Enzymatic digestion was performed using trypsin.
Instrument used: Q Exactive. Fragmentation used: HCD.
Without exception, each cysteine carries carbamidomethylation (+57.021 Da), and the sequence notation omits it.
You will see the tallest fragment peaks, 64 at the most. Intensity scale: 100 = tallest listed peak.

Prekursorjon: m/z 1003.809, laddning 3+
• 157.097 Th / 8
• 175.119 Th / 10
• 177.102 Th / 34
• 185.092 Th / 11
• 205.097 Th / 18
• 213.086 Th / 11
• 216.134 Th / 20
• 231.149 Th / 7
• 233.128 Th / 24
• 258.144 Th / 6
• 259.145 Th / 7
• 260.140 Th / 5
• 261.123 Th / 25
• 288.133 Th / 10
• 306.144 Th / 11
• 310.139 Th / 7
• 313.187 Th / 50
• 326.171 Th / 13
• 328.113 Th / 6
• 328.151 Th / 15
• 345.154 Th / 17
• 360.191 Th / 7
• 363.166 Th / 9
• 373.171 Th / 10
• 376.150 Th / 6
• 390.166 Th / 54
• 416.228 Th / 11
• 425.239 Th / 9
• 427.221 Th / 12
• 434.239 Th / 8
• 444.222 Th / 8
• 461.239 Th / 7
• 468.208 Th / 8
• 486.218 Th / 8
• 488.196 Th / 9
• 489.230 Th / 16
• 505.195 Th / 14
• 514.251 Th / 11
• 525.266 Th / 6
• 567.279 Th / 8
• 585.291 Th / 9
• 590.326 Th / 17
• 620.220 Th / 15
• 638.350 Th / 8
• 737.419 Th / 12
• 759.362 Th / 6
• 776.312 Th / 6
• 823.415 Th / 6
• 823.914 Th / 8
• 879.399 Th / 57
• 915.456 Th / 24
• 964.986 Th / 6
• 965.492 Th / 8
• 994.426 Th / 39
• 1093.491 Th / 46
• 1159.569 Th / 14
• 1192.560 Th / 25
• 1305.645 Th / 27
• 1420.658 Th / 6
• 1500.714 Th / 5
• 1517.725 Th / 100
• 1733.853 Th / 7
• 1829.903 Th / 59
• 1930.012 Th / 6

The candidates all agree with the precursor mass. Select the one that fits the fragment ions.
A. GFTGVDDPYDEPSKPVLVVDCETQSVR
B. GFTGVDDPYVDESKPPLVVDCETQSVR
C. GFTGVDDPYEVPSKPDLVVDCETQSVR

Candidate C: GFTGVDDPYEVPSKPDLVVDCETQSVR. A count of matched b and y ions gives 12 for A, 12 for B and 18 for C.

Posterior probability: 99%
Peak labels:
internal-GV 157.097
y1 175.119
a2 177.102
internal-PS 185.092
b2 205.097
internal-DP 213.086
internal-SK 216.134
internal-PY-CO 233.128
internal-TGV 258.144
internal-PY 261.123
b3-H2O 288.133
b3 306.144
internal-PSK 313.187
internal-EVP 326.171
internal-DDP 328.113
b4-H2O 345.154
y6++ 360.191
b4 363.166
internal-TGVD 373.171
internal-DPY 376.150
internal-PYE 390.166
internal-PDLV 425.239
b5-H2O 444.222
internal-PYEV 489.230
internal-DPYE 505.195
internal-PSKPD 525.266
y5 590.326
internal-PSKPDL 638.350
y13++ 759.362
y14++ 823.415
y14++ M+1 823.914
y7 879.399
y16++ 915.456
y17++ 964.986
y17++ M+1 965.492
y8 994.426
y9 1093.491
y20++ 1159.569
y10 1192.560
y11 1305.645
y13 1517.725
y16 1829.903